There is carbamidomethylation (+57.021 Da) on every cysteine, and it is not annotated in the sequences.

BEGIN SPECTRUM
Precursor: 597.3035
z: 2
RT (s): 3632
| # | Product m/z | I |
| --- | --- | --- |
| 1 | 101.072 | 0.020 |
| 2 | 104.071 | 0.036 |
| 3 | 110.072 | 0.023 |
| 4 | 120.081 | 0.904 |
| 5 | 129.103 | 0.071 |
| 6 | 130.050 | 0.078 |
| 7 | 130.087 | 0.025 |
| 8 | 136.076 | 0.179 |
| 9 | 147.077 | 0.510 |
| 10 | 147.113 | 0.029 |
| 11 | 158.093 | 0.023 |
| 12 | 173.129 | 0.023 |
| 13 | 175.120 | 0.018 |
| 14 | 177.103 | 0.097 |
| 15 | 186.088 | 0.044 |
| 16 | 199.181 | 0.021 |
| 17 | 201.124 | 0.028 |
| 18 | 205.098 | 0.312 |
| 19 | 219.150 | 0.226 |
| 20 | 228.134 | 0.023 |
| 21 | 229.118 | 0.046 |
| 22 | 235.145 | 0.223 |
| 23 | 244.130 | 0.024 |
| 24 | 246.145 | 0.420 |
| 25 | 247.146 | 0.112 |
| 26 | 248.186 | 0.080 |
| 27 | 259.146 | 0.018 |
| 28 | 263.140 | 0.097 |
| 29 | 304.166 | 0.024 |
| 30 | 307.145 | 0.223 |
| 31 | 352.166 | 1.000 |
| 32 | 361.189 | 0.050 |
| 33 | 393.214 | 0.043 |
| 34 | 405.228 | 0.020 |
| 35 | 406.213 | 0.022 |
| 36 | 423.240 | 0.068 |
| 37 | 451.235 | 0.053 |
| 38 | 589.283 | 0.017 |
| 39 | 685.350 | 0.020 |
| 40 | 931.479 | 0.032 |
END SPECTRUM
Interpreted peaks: no assignments
Proposed sequence: no reliable match

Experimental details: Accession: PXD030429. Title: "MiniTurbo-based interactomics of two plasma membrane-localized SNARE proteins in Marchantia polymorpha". Sample from Marchantia polymorpha. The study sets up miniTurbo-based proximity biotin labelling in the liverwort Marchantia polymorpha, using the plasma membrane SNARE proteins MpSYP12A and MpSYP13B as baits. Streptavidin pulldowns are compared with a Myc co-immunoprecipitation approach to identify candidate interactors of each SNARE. Proteins were cut into peptides with trypsin. The measurements used Q Exactive as the mass spectrometer and HCD for fragmentation.